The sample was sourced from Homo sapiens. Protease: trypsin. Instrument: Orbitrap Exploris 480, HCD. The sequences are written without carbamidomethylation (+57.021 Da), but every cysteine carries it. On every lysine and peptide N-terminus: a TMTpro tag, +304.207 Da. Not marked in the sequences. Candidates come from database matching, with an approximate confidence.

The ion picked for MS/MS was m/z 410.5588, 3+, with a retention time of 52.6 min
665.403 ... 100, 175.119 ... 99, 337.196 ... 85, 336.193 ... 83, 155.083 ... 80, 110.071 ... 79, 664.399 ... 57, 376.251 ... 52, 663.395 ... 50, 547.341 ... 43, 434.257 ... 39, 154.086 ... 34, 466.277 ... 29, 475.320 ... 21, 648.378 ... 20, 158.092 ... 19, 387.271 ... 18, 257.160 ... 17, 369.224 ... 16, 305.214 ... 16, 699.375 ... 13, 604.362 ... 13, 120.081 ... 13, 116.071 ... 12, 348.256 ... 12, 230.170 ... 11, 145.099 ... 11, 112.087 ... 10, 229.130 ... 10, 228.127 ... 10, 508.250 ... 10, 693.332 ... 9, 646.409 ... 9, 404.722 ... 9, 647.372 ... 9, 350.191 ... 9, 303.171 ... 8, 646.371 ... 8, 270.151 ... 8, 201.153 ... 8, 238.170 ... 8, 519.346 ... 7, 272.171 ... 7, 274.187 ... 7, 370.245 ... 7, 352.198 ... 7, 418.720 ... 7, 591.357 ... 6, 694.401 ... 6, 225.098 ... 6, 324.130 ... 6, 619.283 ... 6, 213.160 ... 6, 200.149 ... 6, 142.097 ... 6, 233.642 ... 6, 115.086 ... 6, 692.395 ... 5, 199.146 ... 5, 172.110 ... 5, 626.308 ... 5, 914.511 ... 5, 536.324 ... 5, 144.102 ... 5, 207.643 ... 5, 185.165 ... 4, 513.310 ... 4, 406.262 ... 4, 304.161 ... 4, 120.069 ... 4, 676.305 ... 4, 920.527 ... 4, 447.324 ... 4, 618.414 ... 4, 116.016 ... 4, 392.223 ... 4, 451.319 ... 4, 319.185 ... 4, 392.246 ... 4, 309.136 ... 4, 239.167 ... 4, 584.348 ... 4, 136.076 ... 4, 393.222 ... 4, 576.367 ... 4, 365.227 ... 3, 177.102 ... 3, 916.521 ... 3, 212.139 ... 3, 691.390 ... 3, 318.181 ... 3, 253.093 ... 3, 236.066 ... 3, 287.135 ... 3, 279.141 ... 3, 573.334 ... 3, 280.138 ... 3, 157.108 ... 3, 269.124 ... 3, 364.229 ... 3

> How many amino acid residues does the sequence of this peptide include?
Residues: 8.

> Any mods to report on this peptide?
None to report.

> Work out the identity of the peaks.
m/z 175.119: y1 +R
m/z 272.171: y2 +P
m/z 369.224: y3 +P
m/z 466.277: y4 +P
m/z 233.642: y4²⁺
m/z 626.308: y5 +C
m/z 376.251: b1 +A
m/z 475.320: b2 +V
m/z 604.362: b3 +E
m/z 157.108: y1-H2O
m/z 158.092: y1-NH3
m/z 352.198: y3-NH3
m/z 348.256: a1
m/z 447.324: a2
m/z 576.367: a3
m/z 112.087: immonium R-NH3
m/z 305.214: tag ion

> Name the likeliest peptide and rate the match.
AVECPPPR
Est. probability: 0.99
Competing matches: none
Likely co-fragmented peptide: AHADHIGQGFER, charge 4, m/z 411.22; its peaks: y2 304.161, y4 508.250, b2 513.310, b3 584.348, y6 693.332, b4 699.375